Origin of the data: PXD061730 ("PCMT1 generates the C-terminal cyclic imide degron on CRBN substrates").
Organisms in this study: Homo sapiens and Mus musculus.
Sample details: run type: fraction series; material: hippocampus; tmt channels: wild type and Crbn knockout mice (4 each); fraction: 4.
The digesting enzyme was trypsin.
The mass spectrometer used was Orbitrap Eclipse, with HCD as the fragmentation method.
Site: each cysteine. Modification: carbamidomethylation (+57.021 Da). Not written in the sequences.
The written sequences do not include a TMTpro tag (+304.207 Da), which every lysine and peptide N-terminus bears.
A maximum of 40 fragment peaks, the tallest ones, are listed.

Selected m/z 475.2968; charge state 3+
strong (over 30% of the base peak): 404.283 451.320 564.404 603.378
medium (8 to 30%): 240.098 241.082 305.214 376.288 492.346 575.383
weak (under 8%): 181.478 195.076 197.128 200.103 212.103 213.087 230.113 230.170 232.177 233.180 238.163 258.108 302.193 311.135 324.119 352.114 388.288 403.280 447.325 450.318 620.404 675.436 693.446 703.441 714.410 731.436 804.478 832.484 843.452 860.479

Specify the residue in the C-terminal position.
Lysine, i.e. K.

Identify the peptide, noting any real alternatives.
VAQQEIK
Confidence: 99%

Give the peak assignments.
200.103 AQ internal, 230.113 QE-CO internal, 240.098 QE-H2O internal, 258.108 QE internal, 305.214 intact tag, 376.288 a1, 404.283 b1, 447.325 a2, 451.320 y1, 564.404 y2, 575.383 a3, 603.378 b3, 675.436 y3-H2O, 693.446 y3, 703.441 a4, 714.410 b4-NH3, 731.436 b4, 804.478 y4-NH3, 832.484 a5, 843.452 b5-NH3, 860.479 b5